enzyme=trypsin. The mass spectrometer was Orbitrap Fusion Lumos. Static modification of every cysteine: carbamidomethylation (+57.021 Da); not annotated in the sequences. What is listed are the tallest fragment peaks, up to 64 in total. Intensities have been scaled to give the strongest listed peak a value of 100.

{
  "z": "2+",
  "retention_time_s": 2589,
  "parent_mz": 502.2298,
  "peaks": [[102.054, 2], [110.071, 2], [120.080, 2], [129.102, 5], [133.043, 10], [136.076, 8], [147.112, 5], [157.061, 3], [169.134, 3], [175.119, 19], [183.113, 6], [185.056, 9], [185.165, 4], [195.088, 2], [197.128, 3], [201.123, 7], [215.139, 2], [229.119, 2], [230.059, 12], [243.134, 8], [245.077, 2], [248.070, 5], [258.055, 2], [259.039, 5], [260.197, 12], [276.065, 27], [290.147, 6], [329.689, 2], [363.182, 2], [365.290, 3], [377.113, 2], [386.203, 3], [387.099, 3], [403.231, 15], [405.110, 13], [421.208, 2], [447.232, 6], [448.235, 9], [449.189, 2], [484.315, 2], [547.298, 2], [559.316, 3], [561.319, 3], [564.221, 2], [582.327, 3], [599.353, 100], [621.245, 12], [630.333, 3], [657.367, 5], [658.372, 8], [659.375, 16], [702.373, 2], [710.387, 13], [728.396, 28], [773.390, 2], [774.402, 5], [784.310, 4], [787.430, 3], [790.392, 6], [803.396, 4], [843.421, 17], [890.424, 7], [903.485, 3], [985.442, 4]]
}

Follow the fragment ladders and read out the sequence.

With m/z 502.2298 and charge 2+, the precursor has a neutral mass of 1002.445 Da.

y-ion series, C-terminus onward, starting at 19.018 (water plus a proton):
y1 175.119: +156.101 = R
y2 290.147: +115.028 = D
y3 403.231: +113.084 = L/I
y5 599.353: +196.122 = possibly P + V (order not shown)
y6 728.396: +129.043 = E
y7 843.421: +115.025 = D
Interval from the last y ion to the full peptide (MH+): 160.03 = C(+57.02)

Here is the b series, read from the N-terminus and starting from a proton (1.007):
b2 276.065: +275.058 = possibly C(+57.02) + D (order not shown)
b3 405.110: +129.045 = E

These steps get as far as CDE[gap 196.122]LDR, leaving the gaps open. Mass does not tell L from I, so L stands for either.

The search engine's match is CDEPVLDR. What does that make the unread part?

196.122 = PV (calculated 196.121)
Total: 1002.444 Da calculated, 1002.445 Da from the precursor.

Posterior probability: 99%
Assigned peaks: 599.35: y5; 728.40: y6; 276.07: b2; 175.12: y1; 843.42: y7; 403.23: y3; 710.39: y6-H2O; 405.11: b3; 133.04: a1; 201.12: internal LD-CO; 290.15: y2; 248.07: a2; 197.13: internal PV; 582.33: y5-NH3; 386.20: y3-NH3; 169.13: internal PV-CO; 387.10: b3-H2O; 102.05: imm. E; 377.11: a3; 258.06: b2-H2O; 245.08: internal DE; 229.12: internal LD